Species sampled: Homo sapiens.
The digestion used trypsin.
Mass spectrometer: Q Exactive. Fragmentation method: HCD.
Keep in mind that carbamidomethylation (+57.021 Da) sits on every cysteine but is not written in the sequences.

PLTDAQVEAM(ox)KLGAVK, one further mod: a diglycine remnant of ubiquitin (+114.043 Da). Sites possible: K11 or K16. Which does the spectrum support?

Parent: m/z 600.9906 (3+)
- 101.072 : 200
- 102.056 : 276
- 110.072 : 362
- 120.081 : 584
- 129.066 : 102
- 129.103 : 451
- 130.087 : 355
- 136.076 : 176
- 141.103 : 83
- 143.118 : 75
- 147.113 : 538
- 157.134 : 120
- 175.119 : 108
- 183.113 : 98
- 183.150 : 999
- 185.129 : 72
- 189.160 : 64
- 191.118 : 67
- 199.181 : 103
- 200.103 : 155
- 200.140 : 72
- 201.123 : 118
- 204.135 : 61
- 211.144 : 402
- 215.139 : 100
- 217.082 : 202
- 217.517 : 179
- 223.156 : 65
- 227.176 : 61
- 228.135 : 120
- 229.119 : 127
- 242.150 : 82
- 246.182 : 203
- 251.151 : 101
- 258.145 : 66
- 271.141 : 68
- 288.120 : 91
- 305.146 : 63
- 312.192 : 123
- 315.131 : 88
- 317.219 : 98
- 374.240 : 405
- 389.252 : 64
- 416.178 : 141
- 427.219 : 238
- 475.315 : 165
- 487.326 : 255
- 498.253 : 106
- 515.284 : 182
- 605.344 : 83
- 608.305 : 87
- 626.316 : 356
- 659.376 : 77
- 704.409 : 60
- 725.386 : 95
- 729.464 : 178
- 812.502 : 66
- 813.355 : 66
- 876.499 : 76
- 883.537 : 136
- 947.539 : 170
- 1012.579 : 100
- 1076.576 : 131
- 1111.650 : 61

When tested against y1 at 147.113, y4 at 374.240 and y5 at 487.326, the placement at K11 holds and the placement at K16 does not. The peptide is PLTDAQVEAM(ox)K(gg)LGAVK; the site is K11.

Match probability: 99%
Ions assigned: y1 147.113, y2 246.182, y3 317.219, y4 374.240, y5 487.326, y6 729.464, y7 876.499, y8 947.539, y9 1076.576, b2 211.144, b3 312.192, b4 427.219, b5 498.253, b6 626.316, b7 725.386, y1-H2O 129.103, y1-NH3 130.087, y7-CH4SO 812.502, y8-CH4SO 883.537, y9-CH4SO 1012.579, y10-CH4SO 1111.650, b6-H2O 608.305, a2 183.150, internal GA 129.066, internal AQ 200.103, internal QV-CO 200.140, internal VE-CO 201.123, internal LT 215.139, internal TD 217.082, internal QV 228.135, internal VE 229.119, internal LGA 242.150, internal TDA 288.120, internal DAQ 315.131, internal TDAQ 416.178, Imm-Q 101.072, Imm-E 102.056